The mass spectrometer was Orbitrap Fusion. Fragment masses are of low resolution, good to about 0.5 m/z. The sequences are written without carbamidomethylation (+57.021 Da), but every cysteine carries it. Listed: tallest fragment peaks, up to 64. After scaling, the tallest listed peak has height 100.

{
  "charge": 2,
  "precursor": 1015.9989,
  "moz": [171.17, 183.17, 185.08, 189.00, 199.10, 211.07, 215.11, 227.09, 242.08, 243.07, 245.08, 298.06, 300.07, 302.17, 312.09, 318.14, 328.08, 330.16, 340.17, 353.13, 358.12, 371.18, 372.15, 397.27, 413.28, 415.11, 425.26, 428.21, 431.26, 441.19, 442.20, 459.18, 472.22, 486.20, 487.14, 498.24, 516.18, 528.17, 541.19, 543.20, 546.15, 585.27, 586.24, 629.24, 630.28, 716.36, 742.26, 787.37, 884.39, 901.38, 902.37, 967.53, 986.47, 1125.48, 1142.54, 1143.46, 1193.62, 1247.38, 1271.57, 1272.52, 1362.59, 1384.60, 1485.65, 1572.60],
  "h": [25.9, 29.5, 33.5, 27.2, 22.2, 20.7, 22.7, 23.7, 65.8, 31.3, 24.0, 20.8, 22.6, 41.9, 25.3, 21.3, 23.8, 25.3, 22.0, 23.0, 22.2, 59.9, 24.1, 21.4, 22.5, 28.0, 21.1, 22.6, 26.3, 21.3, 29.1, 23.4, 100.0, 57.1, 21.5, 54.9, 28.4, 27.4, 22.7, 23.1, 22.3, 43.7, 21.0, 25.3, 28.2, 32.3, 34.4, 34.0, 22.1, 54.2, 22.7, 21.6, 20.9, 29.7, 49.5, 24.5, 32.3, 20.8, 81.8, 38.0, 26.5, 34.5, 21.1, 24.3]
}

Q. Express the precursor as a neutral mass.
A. By the relation M = (m/z − 1.00728) × 2, M is 2029.983 Da.

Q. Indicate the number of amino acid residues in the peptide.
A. 18 residues in total.

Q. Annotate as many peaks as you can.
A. 242.08 is y2 +SK[Label:13C(6)15N(2)] | 371.18 is y3 +E | 472.22 is y4 +T | 585.27 is y5 +I | 716.36 is y6 +M | 787.37 is y7 +A | 901.38 is y8 +N | 1142.54 is y10 +QL | 1271.57 is y11 +E | 1384.60 is y12 +L | 1485.65 is y13 +T | 189.00 is b2 +MG | 302.17 is b3 +L | 431.26 is b4 +E | 546.15 is b5 +D | 353.13 is y3-H2O | 884.39 is y8-NH3 | 1125.48 is y10-NH3 | 413.28 is b4-H2O | 528.17 is b5-H2O | 629.24 is b6-H2O | 742.26 is b7-H2O | 586.24 is y5 isotope | 902.37 is y8 isotope | 1143.46 is y10 isotope | 1272.52 is y11 isotope

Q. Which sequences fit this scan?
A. MGLEDTLEQLNAMITESK[Label:13C(6)15N(2)] (0.99)